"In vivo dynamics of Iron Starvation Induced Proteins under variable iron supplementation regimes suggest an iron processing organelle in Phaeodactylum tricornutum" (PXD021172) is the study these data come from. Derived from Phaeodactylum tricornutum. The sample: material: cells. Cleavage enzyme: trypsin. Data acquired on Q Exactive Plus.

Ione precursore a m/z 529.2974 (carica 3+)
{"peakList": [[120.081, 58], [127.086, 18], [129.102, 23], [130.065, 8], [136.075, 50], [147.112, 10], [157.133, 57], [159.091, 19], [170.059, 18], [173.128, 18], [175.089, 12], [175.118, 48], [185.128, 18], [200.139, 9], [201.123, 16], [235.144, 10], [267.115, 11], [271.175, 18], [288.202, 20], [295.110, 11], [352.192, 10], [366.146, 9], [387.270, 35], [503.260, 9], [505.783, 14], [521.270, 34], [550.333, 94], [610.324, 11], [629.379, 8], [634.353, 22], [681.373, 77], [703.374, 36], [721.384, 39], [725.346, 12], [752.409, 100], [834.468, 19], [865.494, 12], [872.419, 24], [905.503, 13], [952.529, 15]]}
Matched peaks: 136.075 [imm(Y)] | 157.133 [int(IA-CO)] | 173.128 [int(IS-CO)] | 175.118 [y1] | 185.128 [int(IA)] | 201.123 [int(IS)] | 267.115 [int(MY-CO)] | 271.175 [y2-NH3] | 288.202 [y2] | 295.110 [int(MY)] | 352.192 [b7-H2O++] | 366.146 [int(AMY)] | 387.270 [y3] | 503.260 [b5-H2O] | 521.270 [b5] | 550.333 [y4] | 634.353 [b6] | 681.373 [y5] | 703.374 [b7-H2O] | 721.384 [b7] | 752.409 [y6] | 834.468 [b8] | 865.494 [y7] | 905.503 [b9] | 952.529 [y8]
What it could be:
- KGTAYISIAMYVIR (confidence 0.99)
PTMs: none; Theoretical neutral mass: 1584.8698 Da; Precursor mass error: +0.4 ppm; Cleavages seen: 9 of 13; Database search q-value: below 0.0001; Organism: Phaeodactylum tricornutum